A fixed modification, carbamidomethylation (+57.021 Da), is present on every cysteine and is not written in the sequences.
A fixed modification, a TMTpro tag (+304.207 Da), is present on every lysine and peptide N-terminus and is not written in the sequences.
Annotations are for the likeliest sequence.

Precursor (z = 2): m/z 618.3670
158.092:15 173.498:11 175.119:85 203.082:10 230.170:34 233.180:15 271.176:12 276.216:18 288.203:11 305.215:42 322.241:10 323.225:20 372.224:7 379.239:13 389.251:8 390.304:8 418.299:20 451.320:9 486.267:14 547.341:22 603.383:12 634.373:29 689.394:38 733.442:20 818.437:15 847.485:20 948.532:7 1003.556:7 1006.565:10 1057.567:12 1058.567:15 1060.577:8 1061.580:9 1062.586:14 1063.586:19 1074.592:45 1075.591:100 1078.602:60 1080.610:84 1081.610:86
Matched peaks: 158.092 y1-17; 175.119 y1; 271.176 y2-17; 288.203 y2; 305.215 tag ion; 372.224 y3-17; 389.251 y3; 390.304 a1; 418.299 b1; 486.267 y4-17; 547.341 b2; 634.373 b3; 689.394 y6; 733.442 b4; 818.437 y7; 847.485 b5; 948.532 b6
Proposed sequence: LESVNTLR (confidence 99%)
Modified residues: only the fixed ones
Formula: C47[13C]7H95N13[15N]2O17
Mass error: -0.9 ppm
Share of listed intensity explained: 38%
Bonds covered: 7 of 7
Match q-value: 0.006
From protein: Negative regulator of ubiquitin-like proteins 1 (Nub1, A0ABK0LZ87)
Observed mass: 1234.719 Da
Residues the ladder does not order: none

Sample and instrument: Sampled organism(s): Rattus norvegicus. Recorded for this sample: material: whole brain. The protease used was trypsin. MS2 spectra: HCD, acquired on Orbitrap Fusion.